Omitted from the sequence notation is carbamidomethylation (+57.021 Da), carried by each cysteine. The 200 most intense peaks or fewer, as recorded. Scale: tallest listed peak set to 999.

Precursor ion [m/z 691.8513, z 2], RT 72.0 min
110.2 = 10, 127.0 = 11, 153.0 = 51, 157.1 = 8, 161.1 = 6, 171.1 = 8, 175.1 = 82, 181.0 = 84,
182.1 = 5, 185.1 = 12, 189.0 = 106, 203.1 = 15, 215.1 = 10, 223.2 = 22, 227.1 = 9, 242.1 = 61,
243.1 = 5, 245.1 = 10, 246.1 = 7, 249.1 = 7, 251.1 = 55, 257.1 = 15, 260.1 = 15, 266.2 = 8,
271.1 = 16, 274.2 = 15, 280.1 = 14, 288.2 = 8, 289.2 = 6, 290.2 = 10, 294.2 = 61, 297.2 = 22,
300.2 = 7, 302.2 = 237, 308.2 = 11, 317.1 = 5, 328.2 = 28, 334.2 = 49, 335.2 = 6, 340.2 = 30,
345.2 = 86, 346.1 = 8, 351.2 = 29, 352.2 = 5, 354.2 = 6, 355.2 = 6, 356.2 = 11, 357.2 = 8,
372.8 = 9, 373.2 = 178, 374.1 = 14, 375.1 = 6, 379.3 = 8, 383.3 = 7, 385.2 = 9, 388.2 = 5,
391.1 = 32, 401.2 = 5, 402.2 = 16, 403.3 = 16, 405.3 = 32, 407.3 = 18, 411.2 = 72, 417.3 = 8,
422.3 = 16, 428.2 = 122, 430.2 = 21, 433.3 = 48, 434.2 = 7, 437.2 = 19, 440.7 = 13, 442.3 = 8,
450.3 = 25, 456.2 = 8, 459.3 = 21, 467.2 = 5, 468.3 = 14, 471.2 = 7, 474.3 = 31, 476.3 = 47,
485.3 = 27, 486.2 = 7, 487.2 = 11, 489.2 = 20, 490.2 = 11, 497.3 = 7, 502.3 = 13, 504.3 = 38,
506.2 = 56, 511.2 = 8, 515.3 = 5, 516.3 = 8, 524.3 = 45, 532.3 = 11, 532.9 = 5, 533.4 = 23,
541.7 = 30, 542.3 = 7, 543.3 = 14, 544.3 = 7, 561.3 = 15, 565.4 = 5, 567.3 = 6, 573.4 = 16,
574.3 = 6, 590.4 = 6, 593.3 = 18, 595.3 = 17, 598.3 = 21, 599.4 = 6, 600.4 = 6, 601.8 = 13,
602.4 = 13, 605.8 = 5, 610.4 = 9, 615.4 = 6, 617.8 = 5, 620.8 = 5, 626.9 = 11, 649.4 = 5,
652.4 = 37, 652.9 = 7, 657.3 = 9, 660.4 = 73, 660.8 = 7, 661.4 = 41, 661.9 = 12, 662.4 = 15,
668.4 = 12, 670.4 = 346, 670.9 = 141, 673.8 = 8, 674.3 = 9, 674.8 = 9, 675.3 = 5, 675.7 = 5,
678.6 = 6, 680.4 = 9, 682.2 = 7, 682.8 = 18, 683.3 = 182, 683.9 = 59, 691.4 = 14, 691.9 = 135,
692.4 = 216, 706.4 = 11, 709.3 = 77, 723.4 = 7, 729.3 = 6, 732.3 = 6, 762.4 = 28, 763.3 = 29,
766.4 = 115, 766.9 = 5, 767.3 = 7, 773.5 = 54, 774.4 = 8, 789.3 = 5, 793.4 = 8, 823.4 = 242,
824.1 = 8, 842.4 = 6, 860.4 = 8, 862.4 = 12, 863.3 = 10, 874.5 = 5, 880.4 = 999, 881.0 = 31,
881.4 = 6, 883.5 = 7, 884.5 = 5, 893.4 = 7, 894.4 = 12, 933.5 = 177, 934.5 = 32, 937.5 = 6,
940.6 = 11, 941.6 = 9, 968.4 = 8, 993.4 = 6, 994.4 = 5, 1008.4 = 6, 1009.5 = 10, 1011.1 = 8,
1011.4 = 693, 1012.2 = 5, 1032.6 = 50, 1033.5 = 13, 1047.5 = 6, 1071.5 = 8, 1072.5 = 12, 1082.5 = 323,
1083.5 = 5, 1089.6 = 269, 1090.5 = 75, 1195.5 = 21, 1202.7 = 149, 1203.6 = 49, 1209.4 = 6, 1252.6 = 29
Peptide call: [Carbamyl]-HIGVCISVANNR (confidence 45%); else [Carbamyl]-HLGVCISVANNR (confidence 45%)
Explained peaks (top candidate): 153.0 = a1, 175.1 = y1, 181.0 = b1, 294.2 = b2, 334.2 = b3-NH3, 351.2 = b3, 352.2 = b3 13C, 433.3 = b4-NH3, 434.2 = b4-NH3 13C, 450.3 = b4, 474.3 = y4, 660.4 = y6, 773.5 = y7, 774.4 = y7 13C, 933.5 = y8, 934.5 = y8 13C, 1032.6 = y9, 1033.5 = y9 13C, 1089.6 = y10, 1090.5 = y10 13C, 1202.7 = y11, 1203.6 = y11 13C

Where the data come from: The sample material stems from Homo sapiens. Proteins were subjected to digestion with trypsin. Acquired on Orbitrap Fusion Lumos with HCD. Fragment tolerance: 0.5 m/z.